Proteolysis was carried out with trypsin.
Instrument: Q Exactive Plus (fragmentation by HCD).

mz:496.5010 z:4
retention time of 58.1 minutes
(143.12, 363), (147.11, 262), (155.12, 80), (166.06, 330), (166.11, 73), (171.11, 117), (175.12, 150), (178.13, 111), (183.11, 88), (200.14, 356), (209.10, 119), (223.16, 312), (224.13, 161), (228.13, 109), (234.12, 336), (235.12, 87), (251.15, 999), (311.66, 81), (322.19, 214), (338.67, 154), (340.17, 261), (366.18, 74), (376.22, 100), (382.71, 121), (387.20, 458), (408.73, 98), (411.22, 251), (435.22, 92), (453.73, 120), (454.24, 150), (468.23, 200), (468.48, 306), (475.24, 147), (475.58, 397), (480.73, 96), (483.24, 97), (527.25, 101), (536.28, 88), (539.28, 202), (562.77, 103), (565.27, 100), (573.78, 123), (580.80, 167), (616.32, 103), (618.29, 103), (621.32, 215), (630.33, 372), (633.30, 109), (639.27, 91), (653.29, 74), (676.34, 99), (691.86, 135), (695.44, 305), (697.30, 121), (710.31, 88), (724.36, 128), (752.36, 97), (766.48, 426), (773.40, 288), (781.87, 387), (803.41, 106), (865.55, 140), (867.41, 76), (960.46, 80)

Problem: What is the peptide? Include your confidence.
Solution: LHAVDTDAHIHPHYSAAK
Match confidence: very strong, 99%

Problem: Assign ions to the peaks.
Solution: y1 147.11, y2-H2O 200.14, a2 223.16, b2 251.15, b3 322.19, y6²⁺ 338.67, y4 376.22, y7²⁺ 387.20, y11³⁺ 411.22, y17⁴⁺ 468.23, y17⁴⁺ iso1 468.48, b9²⁺ 480.73, y13³⁺ 483.24, b5 536.28, y5 539.28, y10²⁺ 580.80, y11²⁺ 616.32, y6 676.34, y13²⁺ 724.36, b7 752.36, y7 773.40, y14²⁺ 781.87, b9 960.46